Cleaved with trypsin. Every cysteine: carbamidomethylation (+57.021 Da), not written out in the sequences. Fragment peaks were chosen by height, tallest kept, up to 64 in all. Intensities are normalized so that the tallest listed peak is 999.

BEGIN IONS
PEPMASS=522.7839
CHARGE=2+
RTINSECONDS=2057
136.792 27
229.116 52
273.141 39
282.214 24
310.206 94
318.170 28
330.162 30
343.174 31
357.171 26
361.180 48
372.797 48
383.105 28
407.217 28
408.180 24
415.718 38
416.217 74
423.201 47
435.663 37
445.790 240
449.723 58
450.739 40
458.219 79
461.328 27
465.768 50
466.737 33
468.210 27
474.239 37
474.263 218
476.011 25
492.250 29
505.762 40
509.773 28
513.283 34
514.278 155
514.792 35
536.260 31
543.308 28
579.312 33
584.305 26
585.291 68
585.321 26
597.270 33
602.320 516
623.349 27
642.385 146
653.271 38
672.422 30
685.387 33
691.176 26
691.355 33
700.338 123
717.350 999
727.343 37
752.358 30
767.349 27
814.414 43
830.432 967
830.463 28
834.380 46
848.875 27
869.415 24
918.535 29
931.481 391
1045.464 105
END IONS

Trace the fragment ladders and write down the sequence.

Charge 2+ and m/z 522.7839 put the neutral mass of the precursor at 1043.553 Da.

From the C-terminus, the y series, with water plus one proton (19.018) as its origin:
y 361.180: +342.162 = tentatively R + W, order unknown
y 474.263: +113.083 = L/I
y 602.320: +128.057 = Q
y 717.350: +115.030 = D
y 830.432: +113.082 = L/I
y 931.481: +101.049 = T
The last y ion falls 113.08 short of MH+, which corresponds to L/I

What the steps support is LTLDQL<gap 342.162>; they leave the rest open. I and L are not distinguished.

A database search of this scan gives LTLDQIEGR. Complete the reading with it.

EGR accounts for the 342.162 gap (calc. 342.165).
Total: 1043.561 Da calculated, 1043.553 Da from the precursor.

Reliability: 99%
Ion assignments:
y(6)	717.350
y(7)	830.432
y(5)	602.320
y(8)	931.481
y(4)	474.263
b(3)-H2O	310.206
internal-TLDQ	458.219
y(5)-NH3	585.291
internal-LD	229.116
y(3)	361.180
y(7)^2+	415.718
y(3)-H2O	343.174
internal-TLD	330.162
internal-LDQ	357.171
y(5)-H2O	584.305